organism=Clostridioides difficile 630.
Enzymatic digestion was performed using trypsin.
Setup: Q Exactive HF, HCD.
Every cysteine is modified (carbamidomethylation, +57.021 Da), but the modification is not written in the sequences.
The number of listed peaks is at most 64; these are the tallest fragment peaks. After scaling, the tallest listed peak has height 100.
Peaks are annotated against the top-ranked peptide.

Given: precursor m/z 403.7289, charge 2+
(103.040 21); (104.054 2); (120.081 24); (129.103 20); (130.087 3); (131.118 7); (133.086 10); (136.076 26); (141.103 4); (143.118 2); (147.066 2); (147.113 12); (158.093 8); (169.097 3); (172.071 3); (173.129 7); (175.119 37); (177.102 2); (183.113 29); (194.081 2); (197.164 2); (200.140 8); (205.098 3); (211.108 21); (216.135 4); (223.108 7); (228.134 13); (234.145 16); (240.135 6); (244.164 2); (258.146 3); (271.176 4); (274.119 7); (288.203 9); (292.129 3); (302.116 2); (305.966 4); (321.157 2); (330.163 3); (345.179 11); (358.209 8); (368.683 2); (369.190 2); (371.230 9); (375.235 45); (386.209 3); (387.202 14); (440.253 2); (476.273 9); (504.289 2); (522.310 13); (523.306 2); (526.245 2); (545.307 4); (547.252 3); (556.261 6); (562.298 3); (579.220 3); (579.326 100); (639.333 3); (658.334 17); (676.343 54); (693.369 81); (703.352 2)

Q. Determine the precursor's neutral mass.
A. Multiplying (m/z − 1.00728) by 2 gives a neutral mass of 805.443 Da.

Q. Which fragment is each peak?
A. 175.119 -> y1; 288.203 -> y2; 375.235 -> y3; 579.326 -> y5; 693.369 -> y6; 228.134 -> b2; 158.093 -> y1-17; 271.176 -> y2-17; 358.209 -> y3-17; 504.289 -> y4-18; 562.298 -> y5-17; 676.343 -> y6-17; 211.108 -> b2-17; 200.140 -> a2; 172.071 -> int NG; 177.102 -> int GF-28; 205.098 -> int GF; 274.119 -> int GFS-18; 292.129 -> int GFS; 120.081 -> immonium F

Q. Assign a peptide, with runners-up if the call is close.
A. LNGFSLR, high, 99%

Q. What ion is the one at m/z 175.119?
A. The ion y1 accounts for m/z 175.119: the last residue (R), charge 1+.

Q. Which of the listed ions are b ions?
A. b2.